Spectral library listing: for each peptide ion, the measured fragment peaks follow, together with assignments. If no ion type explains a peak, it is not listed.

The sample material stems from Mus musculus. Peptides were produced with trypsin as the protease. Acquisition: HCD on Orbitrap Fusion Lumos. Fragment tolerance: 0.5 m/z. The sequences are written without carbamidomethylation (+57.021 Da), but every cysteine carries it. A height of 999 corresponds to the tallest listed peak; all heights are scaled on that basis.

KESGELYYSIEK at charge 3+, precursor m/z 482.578
129.12 59 y1-H2O
136.09 999 imm(Y)
147.13 77 y1
240.09 37 b2-H2O
258.19 91 b2
276.17 96 y2
320.21 106 y5++
385.20 39 b4-NH3
389.22 79 y3
401.69 81 y6++
402.26 77 b4
476.27 405 y4
477.29 142 y4 13C
513.20 55 b5-H2O
531.22 414 b5
532.21 151 b5 13C
621.28 48 y5-H2O
626.31 79 b6-H2O
639.29 717 y5
640.30 307 y5 13C
644.27 652 b6
645.26 263 b6 13C
802.36 323 y6
803.33 198 y6 13C
807.34 190 b7
808.28 110 b7 13C
Reliability: 99%

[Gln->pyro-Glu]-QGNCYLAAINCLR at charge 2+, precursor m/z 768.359
136.05 328 imm(Y)
175.15 226 y1
283.05 179 b3
443.10 558 b4
562.20 416 y4
563.30 200 y4 13C
578.10 232 a5
606.23 275 b5
675.20 330 y5
719.22 212 b6
746.32 671 y6
747.22 228 y6 13C
790.27 312 b7
817.30 999 y7
818.39 356 y7 13C
861.28 196 b8
930.38 480 y8
1093.46 229 y9
Reliability: 99%

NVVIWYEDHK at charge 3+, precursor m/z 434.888
129.15 273 y1-H2O
136.10 326 imm(Y)
147.10 354 y1
159.07 187 imm(W)
186.10 999 a2
197.05 389 b2-NH3
214.14 230 b2
284.10 146 y2
399.17 252 y3
426.23 225 b4
439.31 356 y6++
495.67 474 y7++
510.08 157 b8++ or y4-H2O
528.28 168 y4
691.27 276 y5
877.30 297 y6
990.35 210 y7
Reliability: 99%

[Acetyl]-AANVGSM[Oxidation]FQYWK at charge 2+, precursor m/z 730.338
129.13 559 y1-H2O
136.08 738 imm(Y)
147.10 642 y1
157.08 386 a2
185.15 376 b2
299.13 999 b3
333.15 381 y2
398.19 557 b4
496.16 318 y3
542.21 348 b6
721.31 581 prec-H2O++
1062.41 939 y8
1063.37 663 y8 13C
1258.52 339 y10-NH3
Reliability: 99%

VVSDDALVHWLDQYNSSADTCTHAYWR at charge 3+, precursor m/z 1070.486
171.14 537 a2
175.09 333 y1
383.16 280 b4-H2O
524.20 386 y3
595.22 267 y4
833.25 258 y6
922.31 287 b16++
937.32 384 y23+++
993.34 276 y7
1004.48 502 y25+++
1044.47 334 y17++
1058.67 374 b19++
1064.67 999 prec-H2O+++
1094.45 402 y8
1137.48 354 y18++
1206.43 674 y19++
1209.46 382 y9
1255.53 270 y20++
1343.57 302 b24++
1350.51 249 y11-NH3 or b12
1506.53 772 y25++
Reliability: 99%